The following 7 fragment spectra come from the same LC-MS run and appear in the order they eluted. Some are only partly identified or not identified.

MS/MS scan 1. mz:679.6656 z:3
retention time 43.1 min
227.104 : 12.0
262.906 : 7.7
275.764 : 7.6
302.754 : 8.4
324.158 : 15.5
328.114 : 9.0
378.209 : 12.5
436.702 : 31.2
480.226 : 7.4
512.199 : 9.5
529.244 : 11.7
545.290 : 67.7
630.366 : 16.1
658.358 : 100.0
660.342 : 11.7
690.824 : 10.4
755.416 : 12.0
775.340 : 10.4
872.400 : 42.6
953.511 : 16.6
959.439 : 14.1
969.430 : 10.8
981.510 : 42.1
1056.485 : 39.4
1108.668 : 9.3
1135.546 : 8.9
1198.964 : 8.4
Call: K(+14.02)LEC(+57.02)LPPEPSPDDPDSVK (confidence 0.20) or KLE(+14.02)C(+57.02)LPPEPSPDDPDSVK (confidence 0.20)
Localization is not certain.
Identified fragments, assuming the first:
227.104 : 12.0 (int(PE))
262.906 : 7.7 (none)
275.764 : 7.6 (none)
302.754 : 8.4 (none)
324.158 : 15.5 (int(PPE))
328.114 : 9.0 (int(PDD))
378.209 : 12.5 (b6 2+)
436.702 : 31.2 (y8 2+)
480.226 : 7.4 (y9 2+)
512.199 : 9.5 (int(PSPDD))
529.244 : 11.7 (none)
545.290 : 67.7 (y5)
630.366 : 16.1 (a5)
658.358 : 100.0 (b5)
660.342 : 11.7 (none)
690.824 : 10.4 (none)
755.416 : 12.0 (b6)
775.340 : 10.4 (y7)
872.400 : 42.6 (y8)
953.511 : 16.6 (a8)
959.439 : 14.1 (y9)
969.430 : 10.8 (none)
981.510 : 42.1 (b8)
1056.485 : 39.4 (y10)
1108.668 : 9.3 (none)
1135.546 : 8.9 (none)
1198.964 : 8.4 (none)

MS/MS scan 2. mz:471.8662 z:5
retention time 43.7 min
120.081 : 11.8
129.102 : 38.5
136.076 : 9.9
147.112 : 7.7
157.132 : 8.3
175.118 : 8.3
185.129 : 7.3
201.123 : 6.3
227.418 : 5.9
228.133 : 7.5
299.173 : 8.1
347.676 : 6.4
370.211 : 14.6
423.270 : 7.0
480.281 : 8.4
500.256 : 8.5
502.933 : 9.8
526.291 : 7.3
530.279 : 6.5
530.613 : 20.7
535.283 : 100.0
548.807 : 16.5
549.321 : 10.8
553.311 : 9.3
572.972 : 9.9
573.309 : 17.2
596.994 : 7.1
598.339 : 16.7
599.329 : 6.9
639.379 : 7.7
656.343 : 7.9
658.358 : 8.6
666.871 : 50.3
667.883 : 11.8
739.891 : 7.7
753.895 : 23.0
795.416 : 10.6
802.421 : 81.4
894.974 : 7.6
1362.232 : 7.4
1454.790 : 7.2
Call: GVLGGALAIPC(+71.04)HVHHLRPPPSR (confidence 0.40)
Identified fragments:
120.081 : 11.8 (none)
129.102 : 38.5 (a2)
136.076 : 9.9 (none)
147.112 : 7.7 (none)
157.132 : 8.3 (int(AL-CO))
175.118 : 8.3 (y1)
185.129 : 7.3 (int(AL))
201.123 : 6.3 (none)
227.418 : 5.9 (none)
228.133 : 7.5 (int(LGG))
299.173 : 8.1 (int(LGGA))
347.676 : 6.4 (none)
370.211 : 14.6 (none)
423.270 : 7.0 (none)
480.281 : 8.4 (y8 2+)
500.256 : 8.5 (none)
502.933 : 9.8 (y12 3+)
526.291 : 7.3 (none)
530.279 : 6.5 (none)
530.613 : 20.7 (none)
535.283 : 100.0 (y13 3+)
548.807 : 16.5 (y9 2+)
549.321 : 10.8 (none)
553.311 : 9.3 (y5)
572.972 : 9.9 (y14 3+)
573.309 : 17.2 (y14 3+ M+1)
596.994 : 7.1 (none)
598.339 : 16.7 (y10 2+)
599.329 : 6.9 (none)
639.379 : 7.7 (b8)
656.343 : 7.9 (none)
658.358 : 8.6 (y11-NH3 2+)
666.871 : 50.3 (y11 2+)
667.883 : 11.8 (none)
739.891 : 7.7 (none)
753.895 : 23.0 (y12 2+)
795.416 : 10.6 (none)
802.421 : 81.4 (y13 2+)
894.974 : 7.6 (none)
1362.232 : 7.4 (none)
1454.790 : 7.2 (none)

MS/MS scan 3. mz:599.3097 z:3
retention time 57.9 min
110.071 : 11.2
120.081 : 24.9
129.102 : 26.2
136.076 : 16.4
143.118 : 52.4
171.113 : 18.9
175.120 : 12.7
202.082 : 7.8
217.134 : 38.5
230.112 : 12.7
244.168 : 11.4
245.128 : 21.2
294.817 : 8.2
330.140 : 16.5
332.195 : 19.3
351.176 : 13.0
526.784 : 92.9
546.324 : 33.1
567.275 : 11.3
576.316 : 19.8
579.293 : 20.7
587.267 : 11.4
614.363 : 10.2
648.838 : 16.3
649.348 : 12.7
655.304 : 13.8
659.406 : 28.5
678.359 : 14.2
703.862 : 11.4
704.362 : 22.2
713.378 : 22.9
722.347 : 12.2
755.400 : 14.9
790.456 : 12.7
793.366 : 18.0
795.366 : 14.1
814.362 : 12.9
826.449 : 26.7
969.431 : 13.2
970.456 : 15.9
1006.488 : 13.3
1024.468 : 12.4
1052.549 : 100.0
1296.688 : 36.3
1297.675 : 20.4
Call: GISNQPFPELHC(+71.04)AALK (confidence 0.35)
Identified fragments:
110.071 : 11.2 (imm(H))
120.081 : 24.9 (imm(F))
129.102 : 26.2 (y1-H2O)
136.076 : 16.4 (none)
143.118 : 52.4 (a2)
171.113 : 18.9 (b2)
175.120 : 12.7 (none)
202.082 : 7.8 (int(SN))
217.134 : 38.5 (int(PF-CO))
230.112 : 12.7 (none)
244.168 : 11.4 (none)
245.128 : 21.2 (int(PF))
294.817 : 8.2 (none)
330.140 : 16.5 (int(SNQ))
332.195 : 19.3 (none)
351.176 : 13.0 (none)
526.784 : 92.9 (y9 2+)
546.324 : 33.1 (none)
567.275 : 11.3 (none)
576.316 : 19.8 (y5)
579.293 : 20.7 (b6-H2O)
587.267 : 11.4 (none)
614.363 : 10.2 (none)
648.838 : 16.3 (y11 2+)
649.348 : 12.7 (none)
655.304 : 13.8 (none)
659.406 : 28.5 (none)
678.359 : 14.2 (none)
703.862 : 11.4 (y12-H2O 2+)
704.362 : 22.2 (y12-NH3 2+)
713.378 : 22.9 (y6)
722.347 : 12.2 (none)
755.400 : 14.9 (none)
790.456 : 12.7 (none)
793.366 : 18.0 (none)
795.366 : 14.1 (none)
814.362 : 12.9 (none)
826.449 : 26.7 (y7)
969.431 : 13.2 (none)
970.456 : 15.9 (b9)
1006.488 : 13.3 (none)
1024.468 : 12.4 (none)
1052.549 : 100.0 (y9)
1296.688 : 36.3 (y11)
1297.675 : 20.4 (none)

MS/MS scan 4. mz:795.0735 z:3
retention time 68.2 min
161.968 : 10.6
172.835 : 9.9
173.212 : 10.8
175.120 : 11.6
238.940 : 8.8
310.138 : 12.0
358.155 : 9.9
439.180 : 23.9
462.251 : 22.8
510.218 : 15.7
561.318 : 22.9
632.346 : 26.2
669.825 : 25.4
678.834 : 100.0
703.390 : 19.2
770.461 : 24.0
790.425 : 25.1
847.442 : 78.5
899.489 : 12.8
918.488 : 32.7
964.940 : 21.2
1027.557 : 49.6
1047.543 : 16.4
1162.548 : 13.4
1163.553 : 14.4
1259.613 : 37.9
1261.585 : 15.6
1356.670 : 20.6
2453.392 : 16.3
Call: KQIWTLEQPPDEAGSAAVC(+71.04)LR (confidence 0.75)
Identified fragments:
161.968 : 10.6 (none)
172.835 : 9.9 (none)
173.212 : 10.8 (none)
175.120 : 11.6 (y1)
238.940 : 8.8 (none)
310.138 : 12.0 (int(PPD))
358.155 : 9.9 (none)
439.180 : 23.9 (int(PPDE))
462.251 : 22.8 (y3)
510.218 : 15.7 (int(PPDEA))
561.318 : 22.9 (y4)
632.346 : 26.2 (y5)
669.825 : 25.4 (y13-H2O 2+)
678.834 : 100.0 (y13 2+)
703.390 : 19.2 (y6)
770.461 : 24.0 (b6)
790.425 : 25.1 (y7)
847.442 : 78.5 (y8)
899.489 : 12.8 (b7)
918.488 : 32.7 (y9)
964.940 : 21.2 (none)
1027.557 : 49.6 (b8)
1047.543 : 16.4 (y10)
1162.548 : 13.4 (y11)
1163.553 : 14.4 (y11 M+1)
1259.613 : 37.9 (y12)
1261.585 : 15.6 (none)
1356.670 : 20.6 (y13)
2453.392 : 16.3 (none)

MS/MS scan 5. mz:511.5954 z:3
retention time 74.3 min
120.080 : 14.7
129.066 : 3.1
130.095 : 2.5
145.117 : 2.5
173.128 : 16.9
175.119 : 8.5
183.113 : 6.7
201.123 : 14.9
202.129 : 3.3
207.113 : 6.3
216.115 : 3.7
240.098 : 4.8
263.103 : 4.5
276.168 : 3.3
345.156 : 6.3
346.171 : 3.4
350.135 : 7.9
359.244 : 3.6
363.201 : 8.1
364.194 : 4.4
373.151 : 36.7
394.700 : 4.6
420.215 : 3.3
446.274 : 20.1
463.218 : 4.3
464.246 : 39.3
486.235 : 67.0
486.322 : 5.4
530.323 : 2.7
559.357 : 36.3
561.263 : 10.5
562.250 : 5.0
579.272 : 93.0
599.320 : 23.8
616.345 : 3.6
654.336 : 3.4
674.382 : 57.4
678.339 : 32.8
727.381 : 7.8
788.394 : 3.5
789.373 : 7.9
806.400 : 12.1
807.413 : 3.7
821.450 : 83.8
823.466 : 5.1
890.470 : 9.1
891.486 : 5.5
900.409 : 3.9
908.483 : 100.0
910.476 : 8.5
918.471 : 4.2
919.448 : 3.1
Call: (+57.02)-WELLQQVDTSTR (confidence 0.75)
Identified fragments:
120.080 : 14.7 (none)
129.066 : 3.1 (none)
130.095 : 2.5 (none)
145.117 : 2.5 (none)
173.128 : 16.9 (none)
175.119 : 8.5 (y1)
183.113 : 6.7 (none)
201.123 : 14.9 (none)
202.129 : 3.3 (none)
207.113 : 6.3 (none)
216.115 : 3.7 (a1)
240.098 : 4.8 (none)
263.103 : 4.5 (none)
276.168 : 3.3 (y2)
345.156 : 6.3 (a2)
346.171 : 3.4 (y3-NH3)
350.135 : 7.9 (none)
359.244 : 3.6 (none)
363.201 : 8.1 (y3)
364.194 : 4.4 (none)
373.151 : 36.7 (b2)
394.700 : 4.6 (y7-H2O 2+)
420.215 : 3.3 (none)
446.274 : 20.1 (none)
463.218 : 4.3 (none)
464.246 : 39.3 (y4)
486.235 : 67.0 (b3)
486.322 : 5.4 (none)
530.323 : 2.7 (none)
559.357 : 36.3 (none)
561.263 : 10.5 (y5-H2O)
562.250 : 5.0 (y5-NH3)
579.272 : 93.0 (y5)
599.320 : 23.8 (b4)
616.345 : 3.6 (none)
654.336 : 3.4 (none)
674.382 : 57.4 (none)
678.339 : 32.8 (y6)
727.381 : 7.8 (b5)
788.394 : 3.5 (y7-H2O)
789.373 : 7.9 (y7-NH3)
806.400 : 12.1 (y7)
807.413 : 3.7 (none)
821.450 : 83.8 (none)
823.466 : 5.1 (none)
890.470 : 9.1 (none)
891.486 : 5.5 (none)
900.409 : 3.9 (none)
908.483 : 100.0 (none)
910.476 : 8.5 (none)
918.471 : 4.2 (none)
919.448 : 3.1 (none)

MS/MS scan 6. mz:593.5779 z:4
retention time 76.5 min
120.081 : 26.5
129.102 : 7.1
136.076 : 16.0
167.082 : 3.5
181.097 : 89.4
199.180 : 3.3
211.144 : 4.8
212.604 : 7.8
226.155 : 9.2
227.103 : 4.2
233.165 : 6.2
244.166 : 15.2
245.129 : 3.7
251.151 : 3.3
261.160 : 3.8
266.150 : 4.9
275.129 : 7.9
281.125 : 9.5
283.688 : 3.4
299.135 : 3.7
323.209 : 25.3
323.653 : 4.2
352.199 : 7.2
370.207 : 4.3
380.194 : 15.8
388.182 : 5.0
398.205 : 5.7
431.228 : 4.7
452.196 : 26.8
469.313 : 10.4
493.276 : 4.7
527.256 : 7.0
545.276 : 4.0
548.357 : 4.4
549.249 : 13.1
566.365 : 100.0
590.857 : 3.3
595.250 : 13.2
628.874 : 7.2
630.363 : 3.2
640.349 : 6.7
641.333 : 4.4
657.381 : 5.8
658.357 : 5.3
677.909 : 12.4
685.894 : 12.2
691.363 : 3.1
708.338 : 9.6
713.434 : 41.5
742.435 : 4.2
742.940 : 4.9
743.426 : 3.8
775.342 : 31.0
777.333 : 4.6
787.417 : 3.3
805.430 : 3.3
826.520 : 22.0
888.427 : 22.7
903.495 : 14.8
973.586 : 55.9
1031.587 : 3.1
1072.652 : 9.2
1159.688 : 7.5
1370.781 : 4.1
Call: HTMVIE(+14.02)YIGTIIRNEVANRK (confidence 0.35)
Identified fragments:
120.081 : 26.5 (none)
129.102 : 7.1 (y1-H2O)
136.076 : 16.0 (imm(Y))
167.082 : 3.5 (none)
181.097 : 89.4 (none)
199.180 : 3.3 (none)
211.144 : 4.8 (none)
212.604 : 7.8 (none)
226.155 : 9.2 (none)
227.103 : 4.2 (none)
233.165 : 6.2 (none)
244.166 : 15.2 (none)
245.129 : 3.7 (none)
251.151 : 3.3 (none)
261.160 : 3.8 (none)
266.150 : 4.9 (none)
275.129 : 7.9 (none)
281.125 : 9.5 (none)
283.688 : 3.4 (none)
299.135 : 3.7 (none)
323.209 : 25.3 (none)
323.653 : 4.2 (none)
352.199 : 7.2 (none)
370.207 : 4.3 (none)
380.194 : 15.8 (none)
388.182 : 5.0 (none)
398.205 : 5.7 (none)
431.228 : 4.7 (none)
452.196 : 26.8 (none)
469.313 : 10.4 (none)
493.276 : 4.7 (none)
527.256 : 7.0 (none)
545.276 : 4.0 (none)
548.357 : 4.4 (none)
549.249 : 13.1 (none)
566.365 : 100.0 (none)
590.857 : 3.3 (none)
595.250 : 13.2 (none)
628.874 : 7.2 (none)
630.363 : 3.2 (none)
640.349 : 6.7 (none)
641.333 : 4.4 (none)
657.381 : 5.8 (y11 2+)
658.357 : 5.3 (none)
677.909 : 12.4 (none)
685.894 : 12.2 (y12 2+)
691.363 : 3.1 (none)
708.338 : 9.6 (none)
713.434 : 41.5 (none)
742.435 : 4.2 (y13 2+)
742.940 : 4.9 (y13 2+ M+1)
743.426 : 3.8 (none)
775.342 : 31.0 (none)
777.333 : 4.6 (none)
787.417 : 3.3 (none)
805.430 : 3.3 (none)
826.520 : 22.0 (none)
888.427 : 22.7 (b7)
903.495 : 14.8 (none)
973.586 : 55.9 (none)
1031.587 : 3.1 (none)
1072.652 : 9.2 (none)
1159.688 : 7.5 (none)
1370.781 : 4.1 (y12)

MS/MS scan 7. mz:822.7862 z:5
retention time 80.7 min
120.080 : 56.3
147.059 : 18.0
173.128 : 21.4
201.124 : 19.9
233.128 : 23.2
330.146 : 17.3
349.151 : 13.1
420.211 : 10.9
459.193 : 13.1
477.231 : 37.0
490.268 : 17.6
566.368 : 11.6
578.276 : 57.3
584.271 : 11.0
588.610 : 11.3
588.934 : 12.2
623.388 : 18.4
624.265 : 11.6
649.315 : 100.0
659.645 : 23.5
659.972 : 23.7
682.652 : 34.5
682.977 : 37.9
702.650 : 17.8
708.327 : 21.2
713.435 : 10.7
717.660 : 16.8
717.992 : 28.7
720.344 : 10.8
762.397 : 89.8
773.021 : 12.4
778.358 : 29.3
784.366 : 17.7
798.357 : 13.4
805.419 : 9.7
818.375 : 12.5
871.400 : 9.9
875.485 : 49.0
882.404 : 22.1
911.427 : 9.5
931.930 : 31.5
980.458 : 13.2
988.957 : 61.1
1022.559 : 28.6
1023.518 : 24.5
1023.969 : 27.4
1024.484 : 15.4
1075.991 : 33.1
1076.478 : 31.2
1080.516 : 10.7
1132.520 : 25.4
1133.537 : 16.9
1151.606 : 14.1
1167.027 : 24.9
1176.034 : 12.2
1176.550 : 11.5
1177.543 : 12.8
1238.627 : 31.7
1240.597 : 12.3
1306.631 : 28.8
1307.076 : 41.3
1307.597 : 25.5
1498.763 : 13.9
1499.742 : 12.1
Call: SNNTSKPSHSVDAHTAEVNC(+71.04)LSFNPYSEFILATGSADK (confidence 0.40)
Identified fragments:
120.080 : 56.3 (imm(F))
147.059 : 18.0 (none)
173.128 : 21.4 (int(LS-CO))
201.124 : 19.9 (int(LS))
233.128 : 23.2 (none)
330.146 : 17.3 (none)
349.151 : 13.1 (int(SFN))
420.211 : 10.9 (y4)
459.193 : 13.1 (none)
477.231 : 37.0 (y5)
490.268 : 17.6 (none)
566.368 : 11.6 (none)
578.276 : 57.3 (y6)
584.271 : 11.0 (none)
588.610 : 11.3 (b17 3+)
588.934 : 12.2 (none)
623.388 : 18.4 (none)
624.265 : 11.6 (int(PYSEF))
649.315 : 100.0 (y7)
659.645 : 23.5 (b19 3+)
659.972 : 23.7 (none)
682.652 : 34.5 (none)
682.977 : 37.9 (none)
702.650 : 17.8 (none)
708.327 : 21.2 (none)
713.435 : 10.7 (none)
717.660 : 16.8 (b20 3+)
717.992 : 28.7 (b20 3+ M+1)
720.344 : 10.8 (none)
762.397 : 89.8 (y8)
773.021 : 12.4 (none)
778.358 : 29.3 (none)
784.366 : 17.7 (b22 3+)
798.357 : 13.4 (none)
805.419 : 9.7 (none)
818.375 : 12.5 (none)
871.400 : 9.9 (b24 3+)
875.485 : 49.0 (y9)
882.404 : 22.1 (b17 2+)
911.427 : 9.5 (none)
931.930 : 31.5 (b18 2+)
980.458 : 13.2 (b19-NH3 2+)
988.957 : 61.1 (b19 2+)
1022.559 : 28.6 (y10)
1023.518 : 24.5 (none)
1023.969 : 27.4 (none)
1024.484 : 15.4 (none)
1075.991 : 33.1 (b20 2+)
1076.478 : 31.2 (none)
1080.516 : 10.7 (none)
1132.520 : 25.4 (b21 2+)
1133.537 : 16.9 (none)
1151.606 : 14.1 (y11)
1167.027 : 24.9 (b22-H2O 2+)
1176.034 : 12.2 (b22 2+)
1176.550 : 11.5 (none)
1177.543 : 12.8 (none)
1238.627 : 31.7 (y12)
1240.597 : 12.3 (none)
1306.631 : 28.8 (none)
1307.076 : 41.3 (none)
1307.597 : 25.5 (b13-H2O)
1498.763 : 13.9 (y14)
1499.742 : 12.1 (none)

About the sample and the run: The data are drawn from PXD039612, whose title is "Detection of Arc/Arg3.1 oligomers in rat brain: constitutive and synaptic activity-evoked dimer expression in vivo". The sample under study is from Rattus norvegicus. DSG-crosslinked tissue lysates immunoprecipitated (anti-Arc antibody or nanobody), SDS-PAGE, Coomassie-stained bands excised, in-gel trypsin digest; nanoLC C18 with Exploris 480, FAIMS (CV -45/-65 V), DDA. The digestion used trypsin. Instrument: Orbitrap Exploris 480; fragmentation: HCD.